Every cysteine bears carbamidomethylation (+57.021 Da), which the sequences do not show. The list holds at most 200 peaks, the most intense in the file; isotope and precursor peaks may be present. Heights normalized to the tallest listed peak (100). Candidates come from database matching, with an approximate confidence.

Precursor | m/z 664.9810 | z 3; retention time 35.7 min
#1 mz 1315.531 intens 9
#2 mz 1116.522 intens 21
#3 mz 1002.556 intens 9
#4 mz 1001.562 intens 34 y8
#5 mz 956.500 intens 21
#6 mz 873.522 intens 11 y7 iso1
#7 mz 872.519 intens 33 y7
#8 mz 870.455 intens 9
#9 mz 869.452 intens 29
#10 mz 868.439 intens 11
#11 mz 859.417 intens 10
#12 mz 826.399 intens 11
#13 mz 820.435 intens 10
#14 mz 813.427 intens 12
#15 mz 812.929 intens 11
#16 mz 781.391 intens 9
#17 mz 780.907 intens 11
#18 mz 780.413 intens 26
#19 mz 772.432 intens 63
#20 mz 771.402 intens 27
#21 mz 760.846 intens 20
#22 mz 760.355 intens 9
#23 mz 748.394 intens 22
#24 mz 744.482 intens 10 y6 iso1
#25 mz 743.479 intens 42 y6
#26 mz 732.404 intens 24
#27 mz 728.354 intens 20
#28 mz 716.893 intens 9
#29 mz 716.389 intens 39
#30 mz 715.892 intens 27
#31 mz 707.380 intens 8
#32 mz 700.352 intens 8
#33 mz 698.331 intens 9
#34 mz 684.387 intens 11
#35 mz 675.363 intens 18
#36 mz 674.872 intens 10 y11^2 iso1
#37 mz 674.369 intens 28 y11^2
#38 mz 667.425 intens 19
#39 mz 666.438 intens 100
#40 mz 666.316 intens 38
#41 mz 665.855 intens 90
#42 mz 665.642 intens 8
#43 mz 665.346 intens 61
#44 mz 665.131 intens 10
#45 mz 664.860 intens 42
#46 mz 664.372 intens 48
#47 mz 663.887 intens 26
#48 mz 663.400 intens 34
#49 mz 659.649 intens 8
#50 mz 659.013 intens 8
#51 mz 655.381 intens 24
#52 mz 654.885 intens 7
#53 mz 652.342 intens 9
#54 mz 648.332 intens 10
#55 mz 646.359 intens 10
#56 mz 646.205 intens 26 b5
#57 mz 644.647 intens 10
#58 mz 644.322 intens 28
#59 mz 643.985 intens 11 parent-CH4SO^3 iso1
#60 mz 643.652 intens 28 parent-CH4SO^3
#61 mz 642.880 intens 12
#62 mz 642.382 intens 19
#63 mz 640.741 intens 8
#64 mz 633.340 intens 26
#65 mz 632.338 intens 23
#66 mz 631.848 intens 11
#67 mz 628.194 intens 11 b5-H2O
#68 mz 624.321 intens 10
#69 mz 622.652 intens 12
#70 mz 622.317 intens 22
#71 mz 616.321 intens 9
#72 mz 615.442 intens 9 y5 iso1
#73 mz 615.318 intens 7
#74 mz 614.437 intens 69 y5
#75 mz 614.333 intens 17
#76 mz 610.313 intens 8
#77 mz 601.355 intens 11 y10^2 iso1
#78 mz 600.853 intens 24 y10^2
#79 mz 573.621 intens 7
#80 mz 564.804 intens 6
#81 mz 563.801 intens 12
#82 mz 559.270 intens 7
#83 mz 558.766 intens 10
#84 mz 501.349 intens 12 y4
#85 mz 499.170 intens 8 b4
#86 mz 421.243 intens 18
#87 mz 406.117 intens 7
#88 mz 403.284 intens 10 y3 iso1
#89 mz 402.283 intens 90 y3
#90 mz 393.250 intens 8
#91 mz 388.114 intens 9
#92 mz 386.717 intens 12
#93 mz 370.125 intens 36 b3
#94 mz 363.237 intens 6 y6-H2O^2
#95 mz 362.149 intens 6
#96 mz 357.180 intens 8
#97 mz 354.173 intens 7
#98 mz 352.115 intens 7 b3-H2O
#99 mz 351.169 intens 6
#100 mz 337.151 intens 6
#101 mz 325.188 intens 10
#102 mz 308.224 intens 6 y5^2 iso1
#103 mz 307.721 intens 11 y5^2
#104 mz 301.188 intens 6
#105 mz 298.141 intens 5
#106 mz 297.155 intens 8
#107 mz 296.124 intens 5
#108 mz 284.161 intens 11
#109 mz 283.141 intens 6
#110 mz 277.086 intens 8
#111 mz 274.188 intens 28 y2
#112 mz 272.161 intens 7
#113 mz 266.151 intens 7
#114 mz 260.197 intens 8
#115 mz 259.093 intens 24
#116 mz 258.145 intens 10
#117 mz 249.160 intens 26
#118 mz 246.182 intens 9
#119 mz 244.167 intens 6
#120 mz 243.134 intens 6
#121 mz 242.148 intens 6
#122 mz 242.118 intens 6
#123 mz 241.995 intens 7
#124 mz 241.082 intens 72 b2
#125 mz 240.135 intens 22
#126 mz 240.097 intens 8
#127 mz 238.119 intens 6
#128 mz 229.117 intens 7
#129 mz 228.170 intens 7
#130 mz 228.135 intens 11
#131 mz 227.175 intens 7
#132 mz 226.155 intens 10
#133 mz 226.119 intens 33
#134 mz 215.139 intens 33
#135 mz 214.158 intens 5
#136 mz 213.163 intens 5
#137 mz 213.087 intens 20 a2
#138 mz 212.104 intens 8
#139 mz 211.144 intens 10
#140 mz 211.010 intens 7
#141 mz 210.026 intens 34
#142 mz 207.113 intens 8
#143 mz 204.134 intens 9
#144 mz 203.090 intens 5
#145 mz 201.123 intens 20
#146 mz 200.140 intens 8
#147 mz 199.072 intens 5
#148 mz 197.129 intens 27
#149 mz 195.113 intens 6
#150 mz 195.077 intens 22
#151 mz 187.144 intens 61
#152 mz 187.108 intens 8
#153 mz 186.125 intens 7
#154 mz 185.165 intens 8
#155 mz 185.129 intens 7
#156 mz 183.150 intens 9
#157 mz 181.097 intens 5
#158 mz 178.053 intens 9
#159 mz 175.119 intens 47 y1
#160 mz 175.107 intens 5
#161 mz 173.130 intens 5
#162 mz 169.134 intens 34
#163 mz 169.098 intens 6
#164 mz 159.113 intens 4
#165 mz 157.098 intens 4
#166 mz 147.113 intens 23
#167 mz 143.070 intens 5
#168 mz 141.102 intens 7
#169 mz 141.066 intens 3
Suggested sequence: [Gln->pyro-Glu]-QEEEM[Oxidation]M[Oxidation]AKEEELVKVR
Posterior probability: 0.99
Mods: cyclisation to pyroglutamate on the N-terminus, oxidation on M5 and oxidation on M6
Formula: C82H137N21O32S2
Monoisotopic mass: 1991.9180 Da
Backbone bonds with an ion: 13 of 15
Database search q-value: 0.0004
Protein match: Myosin-9 (MYH9, P35579)
Protein positions: 843-858
Protein's organism: Homo sapiens
Neutral mass: 1991.921 Da
Residues the ladder does not order: Q1-E2, A7-K8

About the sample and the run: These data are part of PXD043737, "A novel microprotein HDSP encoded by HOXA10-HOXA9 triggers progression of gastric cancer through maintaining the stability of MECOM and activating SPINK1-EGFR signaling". The biological material was derived from Homo sapiens. Peptides were generated by digestion with trypsin. The spectra come from Q Exactive HF, and fragmentation was by HCD.